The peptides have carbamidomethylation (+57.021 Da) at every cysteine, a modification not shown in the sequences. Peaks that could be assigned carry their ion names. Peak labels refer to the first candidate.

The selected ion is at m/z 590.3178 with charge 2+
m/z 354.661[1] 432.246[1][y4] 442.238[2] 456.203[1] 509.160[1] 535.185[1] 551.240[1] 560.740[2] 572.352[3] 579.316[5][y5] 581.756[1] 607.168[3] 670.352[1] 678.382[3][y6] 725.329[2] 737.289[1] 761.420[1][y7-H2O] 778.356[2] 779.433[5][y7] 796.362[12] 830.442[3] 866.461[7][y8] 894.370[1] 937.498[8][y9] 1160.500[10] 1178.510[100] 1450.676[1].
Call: EIASTVFAVDK
Probability: 99%
Formula: C53H86N12O18; Calculated monoisotopic mass: 1178.6183 Da; Precursor error: +2.3 ppm; Intensity explained: 17%; Bond coverage: 6 of 10; Protein match: CarboxypepD_reg-like domain-containing protein (SAMN05444388_11198, A0A1M5TEN5); Position in protein: 534-544; Observed mass: 1178.621 Da

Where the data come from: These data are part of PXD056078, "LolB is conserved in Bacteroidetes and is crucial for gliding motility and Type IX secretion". Species sampled: Flavobacterium johnsoniae. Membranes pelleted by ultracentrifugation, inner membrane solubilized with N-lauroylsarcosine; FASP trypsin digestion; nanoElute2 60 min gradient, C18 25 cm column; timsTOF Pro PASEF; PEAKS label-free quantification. For digestion, trypsin was used. MS/MS acquired on timsTOF Pro.